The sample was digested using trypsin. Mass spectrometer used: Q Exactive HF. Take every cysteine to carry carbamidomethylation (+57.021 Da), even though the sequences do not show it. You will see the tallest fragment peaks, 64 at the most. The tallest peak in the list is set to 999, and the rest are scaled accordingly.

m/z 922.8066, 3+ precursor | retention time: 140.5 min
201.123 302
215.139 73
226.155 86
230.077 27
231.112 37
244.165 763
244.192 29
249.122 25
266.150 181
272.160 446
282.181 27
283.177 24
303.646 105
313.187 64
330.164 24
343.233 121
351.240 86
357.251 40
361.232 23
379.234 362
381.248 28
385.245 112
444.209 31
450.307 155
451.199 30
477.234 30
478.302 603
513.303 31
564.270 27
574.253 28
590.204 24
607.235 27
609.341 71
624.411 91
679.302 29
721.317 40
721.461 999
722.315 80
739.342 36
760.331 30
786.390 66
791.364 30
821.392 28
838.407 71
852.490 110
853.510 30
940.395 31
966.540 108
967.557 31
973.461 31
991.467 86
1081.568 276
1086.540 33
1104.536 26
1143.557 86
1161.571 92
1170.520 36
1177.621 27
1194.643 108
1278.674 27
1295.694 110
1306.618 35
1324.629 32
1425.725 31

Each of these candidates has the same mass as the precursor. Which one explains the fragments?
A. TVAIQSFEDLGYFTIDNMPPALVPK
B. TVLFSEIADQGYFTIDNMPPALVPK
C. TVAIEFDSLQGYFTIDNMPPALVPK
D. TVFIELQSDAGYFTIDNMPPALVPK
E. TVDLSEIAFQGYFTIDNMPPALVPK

TVAIQSFEDLGYFTIDNMPPALVPK, listed as A. Series b and y, matched ions: 18 for A, 14 for B, 16 for C, 14 for D and 14 for E.

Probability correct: 99%
What each peak is:
y2	244.165
y3	343.233
y6	624.411
y7	721.461
y7++	361.232
y8	852.490
y9	966.540
y10	1081.568
y11	1194.643
y12	1295.694
b2	201.123
b3	272.160
b4	385.245
b5	513.303
b9	991.467
b10	1104.536
b11	1161.571
b12	1324.629
y2-H2O	226.155
y11-NH3	1177.621
y12-NH3	1278.674
y13-NH3	1425.725
b9-H2O	973.461
b10-H2O	1086.540
b11-H2O	1143.557
b12-H2O	1306.618
a4	357.251
int. TI	215.139
int. DN	230.077
int. FT-H2O	231.112
int. FT	249.122
int. PPA	266.150
int. PAL	282.181
int. AIQ	313.187
int. TID	330.164
int. PPAL	379.234
int. PALV	381.248
int. TIDN	444.209
int. FTID	477.234
int. PPALV	478.302